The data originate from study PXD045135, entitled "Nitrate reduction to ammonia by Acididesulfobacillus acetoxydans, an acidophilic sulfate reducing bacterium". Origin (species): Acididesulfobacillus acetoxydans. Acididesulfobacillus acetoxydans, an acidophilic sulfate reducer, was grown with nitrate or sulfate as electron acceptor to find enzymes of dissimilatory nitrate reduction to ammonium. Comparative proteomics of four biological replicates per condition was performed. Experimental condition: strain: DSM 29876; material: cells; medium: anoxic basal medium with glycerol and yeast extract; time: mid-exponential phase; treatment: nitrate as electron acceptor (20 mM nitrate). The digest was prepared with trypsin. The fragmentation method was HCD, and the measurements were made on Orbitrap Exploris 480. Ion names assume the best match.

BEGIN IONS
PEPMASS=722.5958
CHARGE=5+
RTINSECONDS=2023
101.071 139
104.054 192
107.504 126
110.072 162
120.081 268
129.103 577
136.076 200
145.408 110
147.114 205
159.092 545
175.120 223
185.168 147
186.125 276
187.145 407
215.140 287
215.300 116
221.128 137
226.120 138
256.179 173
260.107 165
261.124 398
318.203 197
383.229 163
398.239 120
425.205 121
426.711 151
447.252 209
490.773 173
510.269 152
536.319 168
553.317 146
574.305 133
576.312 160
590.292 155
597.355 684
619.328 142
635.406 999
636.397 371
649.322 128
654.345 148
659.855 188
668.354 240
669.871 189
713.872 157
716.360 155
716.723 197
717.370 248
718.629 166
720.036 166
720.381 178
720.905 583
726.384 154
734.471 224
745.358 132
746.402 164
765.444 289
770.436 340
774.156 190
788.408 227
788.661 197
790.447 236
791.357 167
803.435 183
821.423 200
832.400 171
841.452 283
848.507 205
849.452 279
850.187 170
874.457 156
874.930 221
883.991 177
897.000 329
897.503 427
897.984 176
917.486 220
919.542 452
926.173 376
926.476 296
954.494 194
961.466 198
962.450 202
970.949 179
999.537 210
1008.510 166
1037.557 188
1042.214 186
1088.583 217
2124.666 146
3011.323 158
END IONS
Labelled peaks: 635.41 is y5 | 597.36 is b5 | 159.09 is Imm-W | 919.54 is y8 | 765.44 is b7 | 120.08 is Imm-F | 668.35 is y11 2+ | 734.47 is y6 | 175.12 is y1 | 917.49 is b17 2+ | 1088.58 is y9-NH3 | 447.25 is b8 2+ | 848.51 is y7 | 318.20 is y5 2+ | 659.86 is b12-H2O 2+ | 1037.56 is b10 | 490.77 is b9 2+ | 256.18 is b2 | 383.23 is b7 2+ | 110.07 is Imm-H | 510.27 is b10-H2O 2+ | 553.32 is y9 2+ | 101.07 is Imm-Q
Peptide matches:
* VRPPFPAQSGLWGKPTNINNVETWANVPHILR (probable, 90%)
Mods: none; Monoisotopic mass: 3607.9164 Da; Cleavages seen: 14 of 31; Protein's organism: Acididesulfobacillus acetoxydans